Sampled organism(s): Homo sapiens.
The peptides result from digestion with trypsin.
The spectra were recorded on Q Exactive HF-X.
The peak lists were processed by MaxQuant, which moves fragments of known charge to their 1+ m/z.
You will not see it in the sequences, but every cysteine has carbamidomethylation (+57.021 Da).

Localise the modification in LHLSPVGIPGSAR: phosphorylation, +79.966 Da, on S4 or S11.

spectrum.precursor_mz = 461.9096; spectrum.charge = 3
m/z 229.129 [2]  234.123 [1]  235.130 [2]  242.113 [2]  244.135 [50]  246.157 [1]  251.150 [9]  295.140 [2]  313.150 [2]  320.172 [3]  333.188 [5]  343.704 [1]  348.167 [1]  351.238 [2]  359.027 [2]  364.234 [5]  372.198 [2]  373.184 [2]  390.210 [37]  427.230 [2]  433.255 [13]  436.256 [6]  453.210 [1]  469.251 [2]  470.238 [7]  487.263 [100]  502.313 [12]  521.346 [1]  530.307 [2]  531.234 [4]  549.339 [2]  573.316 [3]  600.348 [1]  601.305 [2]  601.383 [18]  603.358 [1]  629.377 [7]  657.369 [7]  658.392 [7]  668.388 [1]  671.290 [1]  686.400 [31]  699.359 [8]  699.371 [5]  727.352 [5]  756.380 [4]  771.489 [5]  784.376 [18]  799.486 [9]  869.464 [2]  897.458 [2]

The position is S4, as in LHLS[Phospho]PVGIPGSAR. y5++ at 244.135, y4+ at 390.210 and y5+ at 487.263: consistent with S4, not with S11.

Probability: 0.99
Labelled peaks: 487.263 y5+, 244.135 y5++, 390.210 y4+, 686.400 b7-H3PO4+, 784.376 b7+, 433.255 b4-H3PO4+, 251.150 b2+, 799.486 b8-H3PO4+, 699.359 a6+, 657.369 y7+, 629.377 b6-H3PO4+, 470.238 y5-NH3+, 364.234 b3+, 727.352 b6+, 333.188 y3+, 756.380 a7+, 531.234 b4+, 869.464 a8+, 313.150 internal PGSA, 530.307 b5-H3PO4+, 242.113 internal PGS, 897.458 b8+, 469.251 y5-H2O+, 373.184 y4-NH3+, 235.130 y5-H2O++, 372.198 y4-H2O+, 229.129 y2-NH3+, 343.704 b7-H3PO4++, 246.157 y2+, 600.348 y6+